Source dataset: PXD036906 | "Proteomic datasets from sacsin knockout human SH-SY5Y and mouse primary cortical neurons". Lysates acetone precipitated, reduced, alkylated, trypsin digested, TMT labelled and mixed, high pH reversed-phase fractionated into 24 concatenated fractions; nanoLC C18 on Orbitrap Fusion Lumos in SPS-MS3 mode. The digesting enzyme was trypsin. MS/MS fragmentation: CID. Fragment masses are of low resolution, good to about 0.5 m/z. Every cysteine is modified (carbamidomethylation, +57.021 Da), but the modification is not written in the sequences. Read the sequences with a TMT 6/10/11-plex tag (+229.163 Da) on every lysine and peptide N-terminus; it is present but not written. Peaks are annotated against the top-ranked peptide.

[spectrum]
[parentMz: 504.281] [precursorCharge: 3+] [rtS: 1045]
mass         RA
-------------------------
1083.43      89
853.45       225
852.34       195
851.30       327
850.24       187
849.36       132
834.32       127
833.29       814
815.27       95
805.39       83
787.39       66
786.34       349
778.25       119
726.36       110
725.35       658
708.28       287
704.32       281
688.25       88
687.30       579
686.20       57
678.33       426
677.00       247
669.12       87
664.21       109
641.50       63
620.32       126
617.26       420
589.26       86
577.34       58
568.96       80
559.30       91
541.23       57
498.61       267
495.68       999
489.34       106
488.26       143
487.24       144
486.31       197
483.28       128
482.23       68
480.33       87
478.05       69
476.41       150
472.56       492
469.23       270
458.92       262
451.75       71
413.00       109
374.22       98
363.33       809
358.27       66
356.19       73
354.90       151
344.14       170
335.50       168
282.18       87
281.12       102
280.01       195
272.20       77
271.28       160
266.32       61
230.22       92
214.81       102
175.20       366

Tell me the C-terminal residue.
Residue: arginine (R).

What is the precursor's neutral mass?
By the relation M = (m/z − 1.00728) × 3, M is 1509.821 Da.

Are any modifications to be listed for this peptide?
None.

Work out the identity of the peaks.
y1 +R 175.20, y3²⁺ +RP 214.81, y6 +PAE 725.35, y6²⁺ 363.33, y7²⁺ +V 413.00, y10²⁺ +NSQ 577.34, b1 +Q 358.27, b3 +NS 559.30, b4 +Q 687.30, b5 +V 786.34, b7²⁺ +PA 478.05, b8 +E 1083.43, b9²⁺ +R 620.32, b3-H2O 541.23, precursor-H2O³⁺ 498.61, b4 iso1 688.25, y6 iso1 726.36, b5 iso1 787.39

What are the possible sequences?
QNSQVPAERPR
Estimated probability: 99%